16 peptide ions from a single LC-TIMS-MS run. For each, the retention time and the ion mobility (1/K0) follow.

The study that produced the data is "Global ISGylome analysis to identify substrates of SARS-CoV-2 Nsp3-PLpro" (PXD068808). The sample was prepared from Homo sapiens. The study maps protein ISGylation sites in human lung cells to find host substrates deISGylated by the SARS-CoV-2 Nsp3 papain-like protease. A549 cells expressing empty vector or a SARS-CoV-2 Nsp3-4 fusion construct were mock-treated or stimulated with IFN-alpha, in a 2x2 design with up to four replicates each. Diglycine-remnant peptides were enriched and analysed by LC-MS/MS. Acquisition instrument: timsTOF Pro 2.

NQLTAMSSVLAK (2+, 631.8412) RT 35.8 min; 1/K0 = 0.891
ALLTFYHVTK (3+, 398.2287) RT 34.1 min; 1/K0 = 0.720
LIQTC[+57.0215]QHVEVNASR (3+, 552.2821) RT 22.8 min; 1/K0 = 0.778
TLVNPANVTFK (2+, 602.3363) RT 34.2 min; 1/K0 = 0.867
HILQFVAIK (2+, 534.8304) RT 34.9 min; 1/K0 = 0.842
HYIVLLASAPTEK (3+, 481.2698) RT 33.3 min; 1/K0 = 0.790
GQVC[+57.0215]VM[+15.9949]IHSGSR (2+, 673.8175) RT 20.6 min; 1/K0 = 0.910
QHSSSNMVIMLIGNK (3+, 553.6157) RT 37.9 min; 1/K0 = 0.789
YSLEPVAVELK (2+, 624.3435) RT 37.8 min; 1/K0 = 0.869
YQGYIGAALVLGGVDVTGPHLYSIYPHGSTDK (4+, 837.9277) RT 46.3 min; 1/K0 = 1.001
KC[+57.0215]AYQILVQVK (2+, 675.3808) RT 31.6 min; 1/K0 = 0.946
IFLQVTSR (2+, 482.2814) RT 32.3 min; 1/K0 = 0.790
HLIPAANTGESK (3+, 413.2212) RT 20.3 min; 1/K0 = 0.729
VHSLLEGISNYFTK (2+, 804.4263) RT 43.9 min; 1/K0 = 1.022
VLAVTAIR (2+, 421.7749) RT 30.2 min; 1/K0 = 0.754
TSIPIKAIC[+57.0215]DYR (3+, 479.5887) RT 35.3 min; 1/K0 = 0.739